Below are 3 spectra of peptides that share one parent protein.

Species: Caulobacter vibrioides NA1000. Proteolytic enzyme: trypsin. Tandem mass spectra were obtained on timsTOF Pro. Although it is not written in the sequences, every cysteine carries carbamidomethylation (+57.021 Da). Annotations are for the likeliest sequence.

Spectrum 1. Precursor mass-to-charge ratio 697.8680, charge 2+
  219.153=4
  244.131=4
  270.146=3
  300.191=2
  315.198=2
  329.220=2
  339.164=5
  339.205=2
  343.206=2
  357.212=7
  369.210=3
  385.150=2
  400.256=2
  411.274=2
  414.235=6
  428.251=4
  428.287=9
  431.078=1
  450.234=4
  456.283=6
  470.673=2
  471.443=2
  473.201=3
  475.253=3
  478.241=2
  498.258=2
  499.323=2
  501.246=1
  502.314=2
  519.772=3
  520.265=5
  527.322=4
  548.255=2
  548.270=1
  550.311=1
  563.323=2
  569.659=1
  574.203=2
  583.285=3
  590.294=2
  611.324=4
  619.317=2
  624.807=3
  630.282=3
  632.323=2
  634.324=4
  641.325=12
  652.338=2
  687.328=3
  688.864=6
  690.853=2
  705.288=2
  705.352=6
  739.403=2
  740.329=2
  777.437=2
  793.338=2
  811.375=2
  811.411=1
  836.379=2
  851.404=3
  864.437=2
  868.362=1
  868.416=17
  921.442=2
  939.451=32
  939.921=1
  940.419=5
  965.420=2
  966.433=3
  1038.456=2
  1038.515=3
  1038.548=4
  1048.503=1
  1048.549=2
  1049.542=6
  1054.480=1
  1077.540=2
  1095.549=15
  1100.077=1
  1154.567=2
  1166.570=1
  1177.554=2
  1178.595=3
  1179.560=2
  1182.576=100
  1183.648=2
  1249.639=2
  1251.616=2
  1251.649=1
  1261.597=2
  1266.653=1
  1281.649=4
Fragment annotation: internal VSG = 244.131 | b3 = 300.191 | a4 = 329.220 | b4-H2O = 339.205 | b4 = 357.212 | a5 = 428.287 | b5 = 456.283 | internal AYSR = 478.241 | a6 = 499.323 | y9^2+ = 519.772 | b6 = 527.322 | y10^2+ = 548.270 | y11-NH3^2+ = 583.285 | b12^2+ = 624.807 | y12-H2O^2+ = 632.323 | y12^2+ = 641.325 | p-H2O^2+ = 688.864 | y6 = 705.352 | y7-NH3 = 851.404 | y7 = 868.416 | y8-H2O = 921.442 | y8 = 939.451 | y9 = 1038.515 | b10 = 1048.549 | y10-H2O = 1077.540 | y10 = 1095.549 | y11 = 1182.576 | y12 = 1281.649
Proposed sequence: IVSGVAYSRDEAK - very strong

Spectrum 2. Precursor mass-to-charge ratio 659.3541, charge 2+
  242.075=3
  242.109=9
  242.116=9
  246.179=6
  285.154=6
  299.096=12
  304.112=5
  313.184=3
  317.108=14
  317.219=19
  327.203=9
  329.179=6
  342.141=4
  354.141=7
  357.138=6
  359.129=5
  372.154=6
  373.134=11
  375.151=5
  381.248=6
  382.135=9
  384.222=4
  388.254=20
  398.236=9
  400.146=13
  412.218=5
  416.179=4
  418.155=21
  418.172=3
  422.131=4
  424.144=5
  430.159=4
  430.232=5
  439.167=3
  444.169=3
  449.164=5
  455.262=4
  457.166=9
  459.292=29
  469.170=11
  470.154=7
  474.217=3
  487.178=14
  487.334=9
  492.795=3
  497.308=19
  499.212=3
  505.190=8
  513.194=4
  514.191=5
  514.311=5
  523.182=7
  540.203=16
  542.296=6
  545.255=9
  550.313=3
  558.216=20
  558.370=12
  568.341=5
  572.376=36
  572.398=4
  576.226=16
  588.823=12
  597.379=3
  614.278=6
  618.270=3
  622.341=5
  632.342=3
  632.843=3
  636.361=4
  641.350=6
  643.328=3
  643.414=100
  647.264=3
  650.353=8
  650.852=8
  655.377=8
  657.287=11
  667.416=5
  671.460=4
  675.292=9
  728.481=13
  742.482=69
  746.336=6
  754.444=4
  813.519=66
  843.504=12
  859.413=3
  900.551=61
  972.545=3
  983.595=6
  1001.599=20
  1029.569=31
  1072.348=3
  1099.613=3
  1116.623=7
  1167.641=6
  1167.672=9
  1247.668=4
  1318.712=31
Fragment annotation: y2 = 246.179 | b4-H2O = 299.096 | internal SDT = 304.112 | internal AAAV = 313.184 | b4 = 317.108 | y3 = 317.219 | internal AIAA = 327.203 | internal SAVA = 329.179 | internal DTSA = 375.151 | y4 = 388.254 | b5-H2O = 400.146 | b5 = 418.155 | y5 = 459.292 | b6-H2O = 487.178 | b6 = 505.190 | b7-H2O = 558.216 | y6 = 572.376 | b7 = 576.226 | y7 = 643.414 | p-H2O^2+ = 650.353 | p-H2O^2+ 13C = 650.852 | b8-H2O = 657.287 | b8 = 675.292 | y8 = 742.482 | b9 = 746.336 | y9 = 813.519 | b10 = 859.413 | y10 = 900.551 | y11-H2O = 983.595 | y11 = 1001.599 | y12 = 1116.623
Proposed sequence: GGSDTSAVAIAAAVK - very strong

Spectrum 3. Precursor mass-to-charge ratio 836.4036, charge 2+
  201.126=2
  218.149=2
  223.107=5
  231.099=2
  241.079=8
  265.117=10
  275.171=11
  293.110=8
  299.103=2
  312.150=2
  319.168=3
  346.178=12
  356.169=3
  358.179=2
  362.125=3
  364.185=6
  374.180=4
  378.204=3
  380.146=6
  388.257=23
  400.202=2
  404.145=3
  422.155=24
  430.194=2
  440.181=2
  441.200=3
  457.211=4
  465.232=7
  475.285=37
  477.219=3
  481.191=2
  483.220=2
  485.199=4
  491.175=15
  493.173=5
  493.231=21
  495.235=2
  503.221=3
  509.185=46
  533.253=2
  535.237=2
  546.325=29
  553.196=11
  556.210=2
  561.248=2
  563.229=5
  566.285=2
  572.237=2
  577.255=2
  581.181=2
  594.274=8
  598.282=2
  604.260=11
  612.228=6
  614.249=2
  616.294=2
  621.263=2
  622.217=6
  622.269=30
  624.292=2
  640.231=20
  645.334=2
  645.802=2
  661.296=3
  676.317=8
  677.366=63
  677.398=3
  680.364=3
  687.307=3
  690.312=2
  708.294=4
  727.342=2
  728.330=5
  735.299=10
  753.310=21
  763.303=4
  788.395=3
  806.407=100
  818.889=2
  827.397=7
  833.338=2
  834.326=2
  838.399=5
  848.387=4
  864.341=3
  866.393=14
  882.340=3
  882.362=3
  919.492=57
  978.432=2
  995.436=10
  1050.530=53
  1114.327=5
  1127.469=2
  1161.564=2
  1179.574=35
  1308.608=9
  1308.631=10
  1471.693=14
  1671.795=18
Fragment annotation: b2 = 201.126 | y2 = 218.149 | y3 = 275.171 | b3-H2O = 346.178 | b3 = 364.185 | internal SYE = 380.146 | y4 = 388.257 | internal YEE-H2O = 404.145 | internal YEE = 422.155 | a4 = 465.232 | y5 = 475.285 | b4 = 493.231 | internal SYEE = 509.185 | y6 = 546.325 | internal YEEM = 553.196 | a5 = 594.274 | b5-H2O = 604.260 | b5 = 622.269 | y12-H2O^2+ = 645.802 | y7 = 677.366 | y13-H2O^2+ = 727.342 | b6-H2O = 735.299 | b6 = 753.310 | y8-H2O = 788.395 | y8 = 806.407 | p-H2O^2+ = 827.397 | a7 = 838.399 | b7-H2O = 848.387 | b7 = 866.393 | y9 = 919.492 | b8 = 995.436 | y10 = 1050.530 | y11-H2O = 1161.564 | y11 = 1179.574 | y12 = 1308.608 | y13 = 1471.693 | p = 1671.795
Proposed sequence: ISYEEMLEMASLGAK - very strong

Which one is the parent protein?
Aspartokinase (CCNA_00886, A0A0H3C6R1).

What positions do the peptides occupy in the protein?
GGSDTSAVAIAAAVK (156-170), ISYEEMLEMASLGAK (199-213), IVSGVAYSRDEAK (260-272).

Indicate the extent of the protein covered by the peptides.
Of 415 residues, they cover 43 (10%).